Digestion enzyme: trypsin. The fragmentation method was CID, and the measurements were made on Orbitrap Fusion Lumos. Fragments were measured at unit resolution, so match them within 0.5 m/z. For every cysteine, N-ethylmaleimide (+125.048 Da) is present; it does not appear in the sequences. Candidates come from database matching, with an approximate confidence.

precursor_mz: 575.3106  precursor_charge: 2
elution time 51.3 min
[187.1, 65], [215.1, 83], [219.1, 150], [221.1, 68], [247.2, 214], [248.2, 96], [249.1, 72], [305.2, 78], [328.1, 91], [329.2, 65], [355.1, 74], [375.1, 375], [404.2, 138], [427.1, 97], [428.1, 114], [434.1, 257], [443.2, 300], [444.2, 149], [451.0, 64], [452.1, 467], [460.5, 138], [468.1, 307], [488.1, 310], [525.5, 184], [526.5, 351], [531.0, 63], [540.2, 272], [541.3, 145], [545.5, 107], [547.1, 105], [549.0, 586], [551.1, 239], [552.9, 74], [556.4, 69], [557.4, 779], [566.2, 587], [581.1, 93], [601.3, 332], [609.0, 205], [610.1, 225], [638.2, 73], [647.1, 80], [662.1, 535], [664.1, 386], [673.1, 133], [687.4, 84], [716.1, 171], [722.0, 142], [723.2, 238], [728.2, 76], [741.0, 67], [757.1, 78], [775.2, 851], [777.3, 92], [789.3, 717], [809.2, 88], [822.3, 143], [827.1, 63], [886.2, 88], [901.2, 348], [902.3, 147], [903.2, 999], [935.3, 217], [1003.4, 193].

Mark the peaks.
434.1: y4 | 549.0: y5 | 662.1: y6 | 775.2: y7 | 903.2: y8 | 452.1: y8 2+ | 247.2: b2 | 375.1: b3 | 488.1: b4 | 601.3: b5 | 716.1: b6 | 1003.4: b9 | 531.0: y5-H2O | 886.2: y8-NH3 | 219.1: a2 | 566.2: parent-H2O 2+

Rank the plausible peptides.
VFQLLDGETK
Probability: 99%

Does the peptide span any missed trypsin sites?
Count: 0.

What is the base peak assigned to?
The annotation at m/z 903.2 is y8, which stands for the last 8 residues (QLLDGETK), charge 1+.

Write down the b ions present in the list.
b2, b3, b4, b5, b6 and b9.

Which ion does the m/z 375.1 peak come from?
Identity of m/z 375.1: b3 - the first 3 residues (VFQ), charge 1+.